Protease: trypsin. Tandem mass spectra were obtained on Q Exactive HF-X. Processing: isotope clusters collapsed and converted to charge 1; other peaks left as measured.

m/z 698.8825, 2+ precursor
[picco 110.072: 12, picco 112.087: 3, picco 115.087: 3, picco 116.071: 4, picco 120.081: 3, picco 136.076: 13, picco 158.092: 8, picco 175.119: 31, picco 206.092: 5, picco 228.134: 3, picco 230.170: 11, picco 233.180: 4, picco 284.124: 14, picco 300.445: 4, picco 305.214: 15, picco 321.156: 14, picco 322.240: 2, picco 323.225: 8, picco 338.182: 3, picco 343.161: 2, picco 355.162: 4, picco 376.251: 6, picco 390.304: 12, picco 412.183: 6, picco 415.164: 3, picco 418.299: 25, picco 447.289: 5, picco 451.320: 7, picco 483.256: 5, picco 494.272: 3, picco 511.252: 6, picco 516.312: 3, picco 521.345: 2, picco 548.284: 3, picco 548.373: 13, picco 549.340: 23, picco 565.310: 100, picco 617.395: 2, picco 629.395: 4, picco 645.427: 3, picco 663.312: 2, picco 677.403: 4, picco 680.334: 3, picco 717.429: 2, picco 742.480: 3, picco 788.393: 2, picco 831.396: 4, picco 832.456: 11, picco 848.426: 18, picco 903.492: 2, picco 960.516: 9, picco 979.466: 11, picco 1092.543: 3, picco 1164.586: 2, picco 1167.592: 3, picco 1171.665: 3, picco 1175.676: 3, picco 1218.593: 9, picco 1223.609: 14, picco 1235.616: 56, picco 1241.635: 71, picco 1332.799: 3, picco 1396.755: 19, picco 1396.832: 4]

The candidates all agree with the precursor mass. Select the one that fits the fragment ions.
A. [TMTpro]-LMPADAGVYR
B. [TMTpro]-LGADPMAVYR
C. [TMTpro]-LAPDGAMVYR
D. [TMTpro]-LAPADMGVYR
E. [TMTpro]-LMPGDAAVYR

Option A. Matched fragment ions of the b and y series: 13 for A, 5 for B, 5 for C, 7 for D and 7 for E.

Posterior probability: 0.99
Ions assigned:
- y1, 175.12
- y2, 338.18
- y4, 494.27
- y5, 565.31
- y6, 680.33
- y8, 848.43
- y9, 979.47
- b1, 418.30
- b2, 549.34
- b4, 717.43
- b5, 832.46
- b6, 903.49
- b7, 960.52
- y1-NH3, 158.09
- y2-NH3, 321.16
- y5-NH3, 548.28
- y6-NH3, 663.31
- y8-NH3, 831.40
- a1, 390.30
- a2, 521.35
- parent, 1396.76
- internal-AGV, 228.13
- internal-PAD, 284.12
- internal-DAGV, 343.16
- internal-PADA, 355.16
- internal-PADAG, 412.18
- internal-MPAD, 415.16
- internal-PADAGV, 511.25
- immonium R-NH3, 112.09
- immonium Y, 136.08
- cleaved tag, 305.21